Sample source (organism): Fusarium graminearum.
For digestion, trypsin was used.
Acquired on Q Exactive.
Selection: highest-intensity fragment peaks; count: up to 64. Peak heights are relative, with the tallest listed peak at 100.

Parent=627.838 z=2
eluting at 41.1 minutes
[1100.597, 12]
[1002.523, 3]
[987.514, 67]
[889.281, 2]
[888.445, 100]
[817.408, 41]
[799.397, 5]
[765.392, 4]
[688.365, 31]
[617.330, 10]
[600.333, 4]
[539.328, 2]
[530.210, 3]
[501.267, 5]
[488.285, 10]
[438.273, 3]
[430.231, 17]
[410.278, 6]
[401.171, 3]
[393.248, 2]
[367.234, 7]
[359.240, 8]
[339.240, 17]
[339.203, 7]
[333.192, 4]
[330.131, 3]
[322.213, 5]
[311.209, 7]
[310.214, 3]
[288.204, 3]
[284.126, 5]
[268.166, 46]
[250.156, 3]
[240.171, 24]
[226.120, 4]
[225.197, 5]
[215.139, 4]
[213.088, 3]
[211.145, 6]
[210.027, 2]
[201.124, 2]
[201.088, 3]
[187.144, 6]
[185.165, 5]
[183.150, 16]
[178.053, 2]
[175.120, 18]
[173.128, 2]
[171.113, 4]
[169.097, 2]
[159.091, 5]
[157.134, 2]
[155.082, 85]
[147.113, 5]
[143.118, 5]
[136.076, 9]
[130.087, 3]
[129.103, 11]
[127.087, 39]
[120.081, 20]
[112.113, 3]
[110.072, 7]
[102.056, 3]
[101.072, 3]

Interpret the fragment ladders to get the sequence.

Precursor: m/z 627.838; charge: 2+; neutral mass: 1253.661 Da.

Stepping through the y ions from the C-terminus, beginning from water plus a proton (19.018):
y1 175.120: +156.102 = R
y2 288.204: +113.084 = L/I
y3 359.240: +71.036 = A
y4 488.285: +129.045 = E
y5 617.330: +129.045 = E
y6 688.365: +71.035 = A
y7 817.408: +129.043 = E
y8 888.445: +71.037 = A
y9 987.514: +99.069 = V
y10 1100.597: +113.083 = L/I
MH+ minus the last y ion: 154.07 = tentatively G + P, order unknown

Reading from the N-terminal end, the b series starts at a proton (1.007):
b2 155.082: +154.075 = tentatively G + P, order unknown
b3 268.166: +113.084 = L/I
b4 367.234: +99.068 = V
b5 438.273: +71.039 = A

That gives (154.075 Da)LVAEAEEALR; these steps do not settle the rest. L stands for leucine or isoleucine, which have the same mass.

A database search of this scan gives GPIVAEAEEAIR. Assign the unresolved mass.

Gap 154.075 -> GP (154.074)
Peptide mass: 1253.662 Da (calculated).

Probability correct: 99%
Matched peaks: E immonium 102.056, a2 127.087, internal-VA-CO 143.118, b2 155.082, internal-VA 171.113, y1 175.120, internal-PI-CO 183.150, internal-AE 201.088, internal-PI 211.145, a3 240.171, b3-H2O 250.156, b3 268.166, y2 288.204, internal-PIV 310.214, internal-EAE 330.131, a4 339.240, y3 359.240, b4 367.234, internal-AEAE 401.171, a5 410.278, b5 438.273, y4 488.285, y5 617.330, y6 688.365, y7-H2O 799.397, y7 817.408, y8 888.445, y9 987.514, y10 1100.597